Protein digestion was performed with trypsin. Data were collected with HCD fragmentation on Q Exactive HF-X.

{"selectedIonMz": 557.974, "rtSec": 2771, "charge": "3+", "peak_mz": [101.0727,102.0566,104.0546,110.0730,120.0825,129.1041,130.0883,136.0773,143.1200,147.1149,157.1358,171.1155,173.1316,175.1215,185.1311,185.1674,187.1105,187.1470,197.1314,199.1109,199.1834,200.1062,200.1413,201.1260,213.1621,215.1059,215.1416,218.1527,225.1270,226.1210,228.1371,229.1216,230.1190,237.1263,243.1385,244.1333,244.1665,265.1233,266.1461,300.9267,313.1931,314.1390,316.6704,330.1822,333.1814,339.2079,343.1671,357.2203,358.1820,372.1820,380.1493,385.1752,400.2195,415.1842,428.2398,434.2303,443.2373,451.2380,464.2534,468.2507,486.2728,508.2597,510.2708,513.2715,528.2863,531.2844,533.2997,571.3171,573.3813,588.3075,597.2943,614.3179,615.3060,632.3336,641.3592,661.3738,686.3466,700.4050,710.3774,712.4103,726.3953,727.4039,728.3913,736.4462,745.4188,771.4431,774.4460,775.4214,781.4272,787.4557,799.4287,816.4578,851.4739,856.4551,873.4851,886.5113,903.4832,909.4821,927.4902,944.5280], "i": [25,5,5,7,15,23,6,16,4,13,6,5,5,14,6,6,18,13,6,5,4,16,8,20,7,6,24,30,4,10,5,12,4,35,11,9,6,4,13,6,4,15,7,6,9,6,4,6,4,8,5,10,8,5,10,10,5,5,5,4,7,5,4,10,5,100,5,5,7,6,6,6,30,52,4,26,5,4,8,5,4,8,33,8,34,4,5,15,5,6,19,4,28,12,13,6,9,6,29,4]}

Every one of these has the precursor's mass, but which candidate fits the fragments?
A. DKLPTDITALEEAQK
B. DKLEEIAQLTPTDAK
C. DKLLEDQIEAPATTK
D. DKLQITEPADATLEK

It is B, DKLEEIAQLTPTDAK.

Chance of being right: 0.99
Annotated peaks: y5 (531.2844); y6 (632.3336); y7 (745.4188); b6 (728.3913); y2 (218.1527); b5 (615.3060); b8 (927.4902); imm(Q) (101.0727); internal-LT (215.1416); y1-18 (129.1041); y2-17 (201.1260); b7 (799.4287); internal-AQ (200.1062); internal-PTD (314.1390); y8 (873.4851); internal-LT-28 (187.1470); y1 (147.1149); y5(2+) (266.1461); y8-17 (856.4551); internal-LE (243.1385); internal-PTDA (385.1752); y8-18(2+) (428.2398); b2-18 (226.1210); y4 (434.2303); y5-18 (513.2715); y3 (333.1814); b2 (244.1333); internal-LEE (372.1820); b6-18 (710.3774); y7-18 (727.4039); y2-18 (200.1413); b7(2+) (400.2195); y6(2+) (316.6704); internal-IA-28 (157.1358); b8-18 (909.4821); internal-LT-18 (197.1314); b5-18 (597.2943); y1-17 (130.0883); y6-18 (614.3179); b3-18 (339.2079); internal-IA (185.1311); b3 (357.2203); imm(E) (102.0566); internal-TP (199.1109); b8(2+) (464.2534); b10(2+) (571.3171); internal-TP-28 (171.1155); b7-18 (781.4272); internal-IAQ (313.1931); internal-LE-18 (225.1270); b4-18 (468.2507)
Likely also present: TYDYTIAIR (2+), giving y1 (175.1215); b2 (265.1233); b3 (380.1493); y5 (573.3813); y6 (736.4462); y7 (851.4739)